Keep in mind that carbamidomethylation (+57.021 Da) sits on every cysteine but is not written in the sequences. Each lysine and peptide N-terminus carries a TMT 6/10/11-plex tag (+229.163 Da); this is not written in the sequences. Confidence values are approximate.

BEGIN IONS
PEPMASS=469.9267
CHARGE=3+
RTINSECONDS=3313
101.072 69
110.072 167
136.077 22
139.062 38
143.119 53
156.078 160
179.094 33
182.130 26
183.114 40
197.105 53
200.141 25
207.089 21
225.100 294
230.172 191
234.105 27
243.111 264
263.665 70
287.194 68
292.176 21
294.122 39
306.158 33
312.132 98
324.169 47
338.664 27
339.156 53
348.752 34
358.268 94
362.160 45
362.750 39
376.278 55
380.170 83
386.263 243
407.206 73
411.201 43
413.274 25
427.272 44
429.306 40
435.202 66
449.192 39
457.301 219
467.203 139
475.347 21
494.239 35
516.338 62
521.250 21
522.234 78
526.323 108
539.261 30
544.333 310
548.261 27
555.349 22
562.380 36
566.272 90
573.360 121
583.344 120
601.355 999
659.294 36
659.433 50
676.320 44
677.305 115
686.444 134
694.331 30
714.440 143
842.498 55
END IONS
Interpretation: GVASGIQVSHSH
Match probability: 99%
Could also be: -
Elemental formula: C57[13C]4H99N18[15N]O19 | Monoisotopic mass: 1406.7469 Da | Mass error: +8.1 ppm | Intensity explained: 82% | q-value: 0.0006 | Observed mass: 1406.758 Da | Peptide ends: one end was not made by the enzyme
Assignments: imm Q (101.072), imm H (110.072), y1 (156.078), y2-H2O (225.100), whole tag (230.172), y4++ (234.105), y2 (243.111), b1 (287.194), int SHS-H2O (294.122), int VSH-H2O (306.158), int SHS (312.132), int VSH (324.169), y6-H2O++ (338.664), y6-NH3++ (339.156), a2 (358.268), y3-H2O (362.160), y3 (380.170), b2 (386.263), int VSHS (411.201), a3 (429.306), y4-H2O (449.192), b3 (457.301), y4 (467.203), a4 (516.338), b4-H2O (526.323), b4 (544.333), y5-H2O (548.261), y5 (566.272), a5 (573.360), b5-H2O (583.344), b5 (601.355), y6-H2O (676.320), y6-NH3 (677.305), a6 (686.444), y6 (694.331), b6 (714.440), b7 (842.498)

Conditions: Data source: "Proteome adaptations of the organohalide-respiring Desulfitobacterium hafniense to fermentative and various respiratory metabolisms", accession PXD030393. Species: Desulfitobacterium hafniense DCB-2. Sample conditions: strain: DCB-2; material: cells; extract: OFF-Gel peptide fraction; fraction: 11. Proteins were proteolysed with trypsin. Note that the data were acquired on Orbitrap Fusion Lumos with HCD fragmentation.